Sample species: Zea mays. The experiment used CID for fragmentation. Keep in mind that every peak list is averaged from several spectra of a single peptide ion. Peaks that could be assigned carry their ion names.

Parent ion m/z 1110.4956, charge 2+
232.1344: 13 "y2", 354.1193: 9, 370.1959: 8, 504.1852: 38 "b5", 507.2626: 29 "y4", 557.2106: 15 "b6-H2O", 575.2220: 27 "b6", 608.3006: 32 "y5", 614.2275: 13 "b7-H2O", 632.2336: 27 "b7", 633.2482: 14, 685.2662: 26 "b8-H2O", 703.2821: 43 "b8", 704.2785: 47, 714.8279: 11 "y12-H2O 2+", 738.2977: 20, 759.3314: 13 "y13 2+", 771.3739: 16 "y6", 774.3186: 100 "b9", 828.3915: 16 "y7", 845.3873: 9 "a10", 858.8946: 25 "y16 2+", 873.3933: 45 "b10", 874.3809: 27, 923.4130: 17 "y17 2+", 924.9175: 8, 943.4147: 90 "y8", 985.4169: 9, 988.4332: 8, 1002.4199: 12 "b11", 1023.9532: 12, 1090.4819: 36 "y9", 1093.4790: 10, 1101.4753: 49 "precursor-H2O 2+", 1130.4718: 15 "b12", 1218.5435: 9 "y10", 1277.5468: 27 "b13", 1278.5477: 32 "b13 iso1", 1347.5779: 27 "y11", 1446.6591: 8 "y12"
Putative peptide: SSAEEAGAAVEQFN(deam)GYTFQGR
Conf.: 0.99
Chemical formula: C95H138N26O36
Theoretical neutral mass: 2218.9767 Da
Matched intensity: 83%
Order not fixed by the main ion series: S1-E4, F18-Q19, G20-R21